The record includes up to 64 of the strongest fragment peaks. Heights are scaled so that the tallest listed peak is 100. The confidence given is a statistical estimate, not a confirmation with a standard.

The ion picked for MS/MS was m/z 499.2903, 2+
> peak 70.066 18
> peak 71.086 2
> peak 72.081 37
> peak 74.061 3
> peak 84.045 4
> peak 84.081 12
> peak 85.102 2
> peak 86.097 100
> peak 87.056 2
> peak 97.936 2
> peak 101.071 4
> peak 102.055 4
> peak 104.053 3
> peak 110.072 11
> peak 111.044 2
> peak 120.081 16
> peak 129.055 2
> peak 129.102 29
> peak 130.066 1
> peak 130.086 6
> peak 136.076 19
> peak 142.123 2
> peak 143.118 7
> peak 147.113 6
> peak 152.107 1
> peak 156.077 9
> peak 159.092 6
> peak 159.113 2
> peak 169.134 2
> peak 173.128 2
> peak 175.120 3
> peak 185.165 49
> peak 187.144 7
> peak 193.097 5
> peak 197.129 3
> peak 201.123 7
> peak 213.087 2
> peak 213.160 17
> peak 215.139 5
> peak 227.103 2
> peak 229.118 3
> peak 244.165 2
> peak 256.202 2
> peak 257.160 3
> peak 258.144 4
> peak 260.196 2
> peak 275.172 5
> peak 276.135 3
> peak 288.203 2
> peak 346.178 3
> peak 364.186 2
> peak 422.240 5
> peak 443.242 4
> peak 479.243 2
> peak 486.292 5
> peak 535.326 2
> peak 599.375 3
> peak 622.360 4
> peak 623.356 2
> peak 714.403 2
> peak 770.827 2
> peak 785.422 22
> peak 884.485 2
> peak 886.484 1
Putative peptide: IVYSLFQK, confident
Formula: C49H76N10O12 | Monoisotopic mass: 996.5644 Da | Precursor error: +1.6 ppm | Cleavages seen: 7 of 7 | Order taken from the database: none
Ions assigned:
> peak 70.066 18 "none"
> peak 71.086 2 "none"
> peak 72.081 37 "V immonium"
> peak 74.061 3 "none"
> peak 84.045 4 "Q-NH3 immonium"
> peak 84.081 12 "K-NH3 immonium"
> peak 85.102 2 "none"
> peak 86.097 100 "L/I immonium"
> peak 87.056 2 "none"
> peak 97.936 2 "none"
> peak 101.071 4 "Q immonium"
> peak 102.055 4 "none"
> peak 104.053 3 "none"
> peak 110.072 11 "none"
> peak 111.044 2 "none"
> peak 120.081 16 "F immonium"
> peak 129.055 2 "none"
> peak 129.102 29 "y1-H2O"
> peak 130.066 1 "none"
> peak 130.086 6 "y1-NH3"
> peak 136.076 19 "Y immonium"
> peak 142.123 2 "none"
> peak 143.118 7 "none"
> peak 147.113 6 "y1"
> peak 152.107 1 "none"
> peak 156.077 9 "none"
> peak 159.092 6 "none"
> peak 159.113 2 "none"
> peak 169.134 2 "none"
> peak 173.128 2 "int SL-CO"
> peak 175.120 3 "none"
> peak 185.165 49 "a2"
> peak 187.144 7 "none"
> peak 193.097 5 "none"
> peak 197.129 3 "none"
> peak 201.123 7 "int SL"
> peak 213.087 2 "none"
> peak 213.160 17 "b2"
> peak 215.139 5 "none"
> peak 227.103 2 "none"
> peak 229.118 3 "none"
> peak 244.165 2 "none"
> peak 256.202 2 "none"
> peak 257.160 3 "y2-H2O"
> peak 258.144 4 "y2-NH3"
> peak 260.196 2 "none"
> peak 275.172 5 "y2"
> peak 276.135 3 "int FQ"
> peak 288.203 2 "none"
> peak 346.178 3 "int YSL-H2O"
> peak 364.186 2 "int YSL"
> peak 422.240 5 "y3"
> peak 443.242 4 "none"
> peak 479.243 2 "none"
> peak 486.292 5 "none"
> peak 535.326 2 "y4"
> peak 599.375 3 "none"
> peak 622.360 4 "y5"
> peak 623.356 2 "none"
> peak 714.403 2 "none"
> peak 770.827 2 "none"
> peak 785.422 22 "y6"
> peak 884.485 2 "y7"
> peak 886.484 1 "none"

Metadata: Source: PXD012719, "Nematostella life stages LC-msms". Origin (species): Nematostella vectensis. Digest: trypsin. Tandem mass spectra were obtained on Q Exactive by means of HCD fragmentation.